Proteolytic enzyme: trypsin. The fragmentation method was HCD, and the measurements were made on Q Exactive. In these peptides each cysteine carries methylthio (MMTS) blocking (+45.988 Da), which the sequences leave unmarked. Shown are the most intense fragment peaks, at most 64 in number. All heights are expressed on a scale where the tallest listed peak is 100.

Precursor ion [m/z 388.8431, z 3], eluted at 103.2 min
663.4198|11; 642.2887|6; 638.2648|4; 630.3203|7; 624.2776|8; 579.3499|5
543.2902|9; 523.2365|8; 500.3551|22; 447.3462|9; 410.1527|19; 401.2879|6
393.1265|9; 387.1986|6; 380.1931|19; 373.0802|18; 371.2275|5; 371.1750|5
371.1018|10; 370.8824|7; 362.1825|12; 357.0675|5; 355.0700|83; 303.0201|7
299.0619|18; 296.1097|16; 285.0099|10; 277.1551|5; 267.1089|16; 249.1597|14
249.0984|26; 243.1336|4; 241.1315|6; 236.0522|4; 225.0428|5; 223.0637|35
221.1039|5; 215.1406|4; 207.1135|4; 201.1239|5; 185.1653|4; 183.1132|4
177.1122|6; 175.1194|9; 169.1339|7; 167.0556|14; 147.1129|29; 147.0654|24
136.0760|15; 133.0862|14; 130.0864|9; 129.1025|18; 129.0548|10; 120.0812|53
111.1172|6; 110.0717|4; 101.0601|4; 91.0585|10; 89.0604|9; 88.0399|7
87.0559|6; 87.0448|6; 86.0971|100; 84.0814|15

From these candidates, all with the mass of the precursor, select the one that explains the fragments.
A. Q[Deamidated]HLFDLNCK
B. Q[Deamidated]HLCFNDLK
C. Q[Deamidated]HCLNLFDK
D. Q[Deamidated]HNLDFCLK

Q[Deamidated]HLFDLNCK, choice A. The matched b and y ions number 8 for A, 3 for B, 2 for C and 2 for D.

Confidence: 99%
Peak identities: {"147.1129": "y(1) +K", "296.1097": "y(2) +C", "410.1527": "y(3) +N", "523.2365": "y(4) +L", "638.2648": "y(5) +D", "267.1089": "b(2) +Q[Deamidated]H", "380.1931": "b(3) +L", "642.2887": "b(5) +FD", "129.1025": "y(1)-H2O", "130.0864": "y(1)-NH3", "393.1265": "y(3)-NH3", "249.0984": "b(2)-H2O", "362.1825": "b(3)-H2O", "624.2776": "b(5)-H2O", "84.0814": "Imm-K-NH3", "86.0971": "Imm-L/I", "87.0559": "Imm-N", "88.0399": "Imm-D", "110.0717": "Imm-H", "120.0812": "Imm-F"}